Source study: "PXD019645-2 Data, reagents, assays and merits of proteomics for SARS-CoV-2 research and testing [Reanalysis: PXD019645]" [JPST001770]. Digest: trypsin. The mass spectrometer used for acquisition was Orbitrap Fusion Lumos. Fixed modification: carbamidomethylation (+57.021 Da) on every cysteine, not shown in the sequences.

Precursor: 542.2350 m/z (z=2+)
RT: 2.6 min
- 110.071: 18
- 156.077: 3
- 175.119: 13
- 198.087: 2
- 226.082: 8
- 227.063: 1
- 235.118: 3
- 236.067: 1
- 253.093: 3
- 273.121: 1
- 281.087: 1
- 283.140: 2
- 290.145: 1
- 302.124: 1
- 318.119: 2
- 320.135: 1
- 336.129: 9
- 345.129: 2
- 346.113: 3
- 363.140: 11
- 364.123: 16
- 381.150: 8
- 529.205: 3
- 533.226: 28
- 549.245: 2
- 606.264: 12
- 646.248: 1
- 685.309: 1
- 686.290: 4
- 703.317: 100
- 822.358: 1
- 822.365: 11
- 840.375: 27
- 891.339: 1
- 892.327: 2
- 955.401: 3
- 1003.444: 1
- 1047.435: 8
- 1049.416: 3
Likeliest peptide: QDHPGQMDR 0.99
Modified residues: none | Mass error: -0.8 ppm | Matched intensity: 87% | Cleavages seen: 7 of 8 | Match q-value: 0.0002 | Observed mass: 1082.455 Da
Identified fragments:
| m/z | ion |
|---|---|
| 175.119 | y1+ +R |
| 290.145 | y2+ +D |
| 549.245 | y4+ +QM |
| 606.264 | y5+ +G |
| 703.317 | y6+ +P |
| 840.375 | y7+ +H |
| 955.401 | y8+ +D |
| 381.150 | b3+ +QDH |
| 273.121 | y2-NH3+ |
| 685.309 | y6-H2O+ |
| 686.290 | y6-NH3+ |
| 822.365 | y7-H2O+ |
| 226.082 | b2-H2O+ |
| 227.063 | b2-NH3+ |
| 363.140 | b3-H2O+ |
| 364.123 | b3-NH3+ |
| 891.339 | b8-H2O+ |
| 892.327 | b8-NH3+ |
| 533.226 | prec-H2O++ |
| 235.118 | internal HP |
| 253.093 | internal DH |
| 283.140 | internal PGQ |
| 529.205 | internal PGQMD |
| 110.071 | imm(H) |